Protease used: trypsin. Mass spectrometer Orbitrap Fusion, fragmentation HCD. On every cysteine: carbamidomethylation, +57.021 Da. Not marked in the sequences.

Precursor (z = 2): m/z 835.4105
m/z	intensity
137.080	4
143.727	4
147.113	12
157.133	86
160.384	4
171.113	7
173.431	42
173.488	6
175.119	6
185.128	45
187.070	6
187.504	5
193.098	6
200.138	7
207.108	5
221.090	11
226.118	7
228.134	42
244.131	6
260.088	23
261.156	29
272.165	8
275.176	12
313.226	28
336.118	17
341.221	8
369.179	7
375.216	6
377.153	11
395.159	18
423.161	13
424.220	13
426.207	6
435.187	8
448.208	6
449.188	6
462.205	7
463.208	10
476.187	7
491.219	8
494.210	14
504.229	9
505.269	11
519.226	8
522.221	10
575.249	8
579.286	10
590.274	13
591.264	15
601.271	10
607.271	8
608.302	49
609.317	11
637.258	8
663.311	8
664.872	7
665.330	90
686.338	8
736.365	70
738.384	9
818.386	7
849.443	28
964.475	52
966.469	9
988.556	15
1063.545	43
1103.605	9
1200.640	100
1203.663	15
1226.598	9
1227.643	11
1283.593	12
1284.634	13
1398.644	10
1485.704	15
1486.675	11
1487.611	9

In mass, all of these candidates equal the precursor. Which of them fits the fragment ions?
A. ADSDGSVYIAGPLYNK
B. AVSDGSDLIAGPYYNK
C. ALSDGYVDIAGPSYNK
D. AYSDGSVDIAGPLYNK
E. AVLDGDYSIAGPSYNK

Choice C, ALSDGYVDIAGPSYNK. b and y ions matched in the spectrum: 4 for A, 4 for B, 15 for C, 3 for D and 8 for E.

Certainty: 99%
Marked peaks: y1 147.11, a2 157.13, b2 185.13, internal AGP 226.12, y2-17 244.13, internal SDG 260.09, y2 261.16, b3 272.17, internal DGY 336.12, b4-18 369.18, y3 424.22, internal DGYV 435.19, b6 607.27, y5 608.30, y6 665.33, y7 736.37, y8 849.44, y9 964.48, y10 1063.55, y11 1226.60, y13 1398.64, y14 1485.70